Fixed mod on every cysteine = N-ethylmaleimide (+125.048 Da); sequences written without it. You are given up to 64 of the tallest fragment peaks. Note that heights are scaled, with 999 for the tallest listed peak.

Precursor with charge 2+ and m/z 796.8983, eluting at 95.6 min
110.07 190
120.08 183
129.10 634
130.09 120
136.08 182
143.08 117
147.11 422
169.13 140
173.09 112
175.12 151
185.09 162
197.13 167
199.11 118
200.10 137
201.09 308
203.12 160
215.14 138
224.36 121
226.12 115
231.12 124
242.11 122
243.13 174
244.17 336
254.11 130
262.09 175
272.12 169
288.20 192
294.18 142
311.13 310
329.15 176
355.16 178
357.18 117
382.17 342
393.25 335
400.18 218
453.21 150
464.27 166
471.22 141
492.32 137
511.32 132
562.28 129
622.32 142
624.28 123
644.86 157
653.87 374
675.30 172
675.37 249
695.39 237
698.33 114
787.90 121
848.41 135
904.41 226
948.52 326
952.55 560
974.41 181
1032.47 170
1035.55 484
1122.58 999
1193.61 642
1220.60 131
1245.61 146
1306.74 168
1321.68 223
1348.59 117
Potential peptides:
  EAAGAASSGGNEVVFVK | 99%
Backbone bonds with an ion: 10 of 16
Source protein: Diphthine--ammonia ligase (Dph6, Q8MRI4)
Position in protein: 247-263
Species: Drosophila melanogaster
Observed mass: 1591.782 Da
Order not shown by the fragments: E1-A2, G9-V13, F15-V16
Fragment assignments:
| m/z | ion |
|---|---|
| 120.08 | immonium F |
| 129.10 | y1-H2O |
| 130.09 | y1-NH3 |
| 143.08 | internal AA |
| 147.11 | y1 |
| 173.09 | a2 |
| 200.10 | internal AAG |
| 201.09 | b2 |
| 254.11 | b3-H2O |
| 272.12 | b3 |
| 311.13 | b4-H2O |
| 329.15 | b4 |
| 382.17 | b5-H2O |
| 393.25 | y3 |
| 400.18 | b5 |
| 453.21 | b6-H2O |
| 471.22 | b6 |
| 492.32 | y4 |
| 787.90 | p-H2O^2+ |
| 948.52 | y9 |
| 1035.55 | y10 |
| 1122.58 | y11 |
| 1193.61 | y12 |
| 1321.68 | y14 |

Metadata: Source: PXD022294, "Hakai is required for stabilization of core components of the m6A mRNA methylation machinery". The sample analysed here came from Drosophila melanogaster. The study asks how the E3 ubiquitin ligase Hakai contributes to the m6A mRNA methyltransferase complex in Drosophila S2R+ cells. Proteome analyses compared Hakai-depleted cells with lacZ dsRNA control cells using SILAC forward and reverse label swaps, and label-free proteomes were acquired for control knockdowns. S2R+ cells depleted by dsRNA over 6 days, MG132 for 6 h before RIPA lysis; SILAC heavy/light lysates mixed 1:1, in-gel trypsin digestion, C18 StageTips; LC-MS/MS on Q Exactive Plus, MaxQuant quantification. Conditions of this sample: strain: S2R+; material: cells; genotype: control knockdown (lacZ dsRNA). enzyme=trypsin. Fragmentation: HCD; instrument: Q Exactive Plus.